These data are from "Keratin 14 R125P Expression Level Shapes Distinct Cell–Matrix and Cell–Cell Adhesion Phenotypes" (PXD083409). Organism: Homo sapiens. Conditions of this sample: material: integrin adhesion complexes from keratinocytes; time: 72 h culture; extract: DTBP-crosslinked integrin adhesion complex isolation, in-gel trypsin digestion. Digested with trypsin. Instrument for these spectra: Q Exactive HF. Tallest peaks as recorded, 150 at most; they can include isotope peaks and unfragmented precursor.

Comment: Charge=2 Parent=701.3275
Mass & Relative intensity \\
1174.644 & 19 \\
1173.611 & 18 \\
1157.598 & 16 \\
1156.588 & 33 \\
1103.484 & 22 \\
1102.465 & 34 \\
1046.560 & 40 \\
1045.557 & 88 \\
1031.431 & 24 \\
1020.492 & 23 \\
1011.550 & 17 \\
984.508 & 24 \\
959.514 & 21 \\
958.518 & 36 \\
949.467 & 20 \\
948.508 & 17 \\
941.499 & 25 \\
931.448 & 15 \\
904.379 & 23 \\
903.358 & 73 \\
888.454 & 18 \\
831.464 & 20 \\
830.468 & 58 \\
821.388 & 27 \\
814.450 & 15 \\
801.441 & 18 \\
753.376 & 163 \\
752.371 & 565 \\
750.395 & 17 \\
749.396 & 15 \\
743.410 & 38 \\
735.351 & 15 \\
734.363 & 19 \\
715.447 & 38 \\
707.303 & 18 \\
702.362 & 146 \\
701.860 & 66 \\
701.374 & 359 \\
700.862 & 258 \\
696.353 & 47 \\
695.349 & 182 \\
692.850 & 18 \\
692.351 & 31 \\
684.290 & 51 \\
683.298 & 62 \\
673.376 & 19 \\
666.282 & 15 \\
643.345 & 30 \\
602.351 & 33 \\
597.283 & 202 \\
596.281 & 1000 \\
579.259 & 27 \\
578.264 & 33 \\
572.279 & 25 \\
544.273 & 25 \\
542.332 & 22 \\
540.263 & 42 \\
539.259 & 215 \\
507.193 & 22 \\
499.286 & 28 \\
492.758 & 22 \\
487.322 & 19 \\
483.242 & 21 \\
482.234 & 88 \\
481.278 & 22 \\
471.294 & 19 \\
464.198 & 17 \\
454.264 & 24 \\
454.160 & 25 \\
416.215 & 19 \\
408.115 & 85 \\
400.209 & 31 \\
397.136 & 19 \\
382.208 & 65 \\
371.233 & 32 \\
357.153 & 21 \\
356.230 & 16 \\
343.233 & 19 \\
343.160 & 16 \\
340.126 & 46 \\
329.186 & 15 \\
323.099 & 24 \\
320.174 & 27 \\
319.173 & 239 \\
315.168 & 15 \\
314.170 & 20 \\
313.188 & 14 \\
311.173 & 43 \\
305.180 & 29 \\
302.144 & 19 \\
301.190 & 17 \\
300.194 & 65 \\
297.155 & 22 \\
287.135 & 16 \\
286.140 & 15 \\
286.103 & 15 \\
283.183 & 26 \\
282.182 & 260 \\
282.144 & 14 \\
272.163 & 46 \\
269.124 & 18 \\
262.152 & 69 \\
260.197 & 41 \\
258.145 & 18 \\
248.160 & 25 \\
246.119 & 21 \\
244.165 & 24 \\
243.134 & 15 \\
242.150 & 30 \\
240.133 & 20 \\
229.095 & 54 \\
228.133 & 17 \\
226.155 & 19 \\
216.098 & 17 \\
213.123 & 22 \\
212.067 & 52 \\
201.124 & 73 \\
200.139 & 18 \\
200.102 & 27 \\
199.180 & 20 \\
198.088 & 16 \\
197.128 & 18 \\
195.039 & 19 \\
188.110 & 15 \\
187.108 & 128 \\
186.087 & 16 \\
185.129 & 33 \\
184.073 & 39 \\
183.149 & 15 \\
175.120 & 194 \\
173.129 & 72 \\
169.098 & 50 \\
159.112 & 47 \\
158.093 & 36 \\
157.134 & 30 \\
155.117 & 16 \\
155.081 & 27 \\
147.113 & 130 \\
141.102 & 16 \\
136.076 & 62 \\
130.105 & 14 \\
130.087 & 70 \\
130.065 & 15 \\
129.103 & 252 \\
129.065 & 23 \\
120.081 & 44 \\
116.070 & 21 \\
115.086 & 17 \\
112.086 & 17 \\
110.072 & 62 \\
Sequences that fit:
1. VSLAGAC[Trioxidation]GVGGYGSR (90%)
Modifications: trioxidation on C7
Calculated mass: 1400.6354 Da
Precursor mass error: +3.6 ppm
Intensity explained: 54%
Bond coverage: 12 of 14
From protein: Keratin, type II cytoskeletal 5 (KRT5, P13647)
Residues: 49-63
Peaks accounted for:
112.086  Imm-R-NH3
129.065  int(AG)
136.076  Imm-Y
157.134  int(LA-CO)
158.093  y1-NH3
159.112  a2
169.098  b2-H2O
173.129  int(SL-CO)
175.120  y1
185.129  int(LA)
187.108  b2
188.110  b2 isotope
200.102  int(AGA)
201.124  int(SL)
242.150  int(LAG)
262.152  y2
272.163  int(SLA)
282.182  b3-H2O
283.183  b3-H2O isotope
300.194  b3
302.144  y3-NH3
313.188  int(LAGA)
319.173  y3
320.174  y3 isotope
329.186  int(SLAG)
343.233  a4
371.233  b4
471.294  a6
481.278  b6-H2O
482.234  y4
483.242  y4 isotope
499.286  b6
539.259  y5
540.263  y5 isotope
578.264  y6-H2O
579.259  y6-NH3
596.281  y6
597.283  y6 isotope
695.349  y7
696.353  y7 isotope
707.303  b8
734.363  y8-H2O
735.351  y8-NH3
752.371  y8
753.376  y8 isotope
903.358  y9
1031.431  y11
1102.465  y12